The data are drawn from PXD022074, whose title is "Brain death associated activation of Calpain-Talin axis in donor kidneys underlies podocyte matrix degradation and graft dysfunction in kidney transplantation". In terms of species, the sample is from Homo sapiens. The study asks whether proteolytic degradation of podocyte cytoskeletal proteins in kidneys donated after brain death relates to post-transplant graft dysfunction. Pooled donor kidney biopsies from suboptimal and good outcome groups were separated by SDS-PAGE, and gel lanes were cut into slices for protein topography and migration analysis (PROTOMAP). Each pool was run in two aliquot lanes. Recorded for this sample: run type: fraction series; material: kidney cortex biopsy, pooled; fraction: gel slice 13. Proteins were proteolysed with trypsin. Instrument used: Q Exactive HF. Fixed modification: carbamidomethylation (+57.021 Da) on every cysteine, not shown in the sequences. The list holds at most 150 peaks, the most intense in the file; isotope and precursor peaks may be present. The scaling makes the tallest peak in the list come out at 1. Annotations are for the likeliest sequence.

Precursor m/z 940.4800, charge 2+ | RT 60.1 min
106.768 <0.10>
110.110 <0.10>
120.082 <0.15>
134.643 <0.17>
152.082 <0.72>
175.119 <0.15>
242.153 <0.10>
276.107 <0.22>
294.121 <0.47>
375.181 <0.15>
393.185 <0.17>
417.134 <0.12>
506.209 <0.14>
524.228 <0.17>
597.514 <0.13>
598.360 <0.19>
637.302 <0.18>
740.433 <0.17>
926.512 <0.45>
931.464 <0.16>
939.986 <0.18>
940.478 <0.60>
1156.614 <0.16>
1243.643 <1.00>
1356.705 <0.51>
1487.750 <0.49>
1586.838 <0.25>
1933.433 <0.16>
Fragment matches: 175.119: y1, 598.360: y5, 740.433: y7, 926.512: y8, 1156.614: y10, 1243.643: y11, 1356.705: y12, 1487.750: y13, 1586.838: y14, 294.121: b2, 393.185: b3, 524.228: b4, 637.302: b5, 276.107: b2-H2O, 375.181: b3-H2O, 506.209: b4-H2O, 152.082: a1, 931.464: precursor-H2O(2+), 940.478: precursor(2+)
Assignment: (ac)-HNVMISTEWAAPNVLR (90%)
Modifications: acetylation on the N-terminus
Error: +2.3 ppm
Explained intensity: 84%
Bond coverage: 9 of 15
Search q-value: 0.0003
Organism: Homo sapiens
Precursor neutral mass: 1878.945 Da
Residues whose order the peaks leave open: H1-N2, T7-E8, P12-L15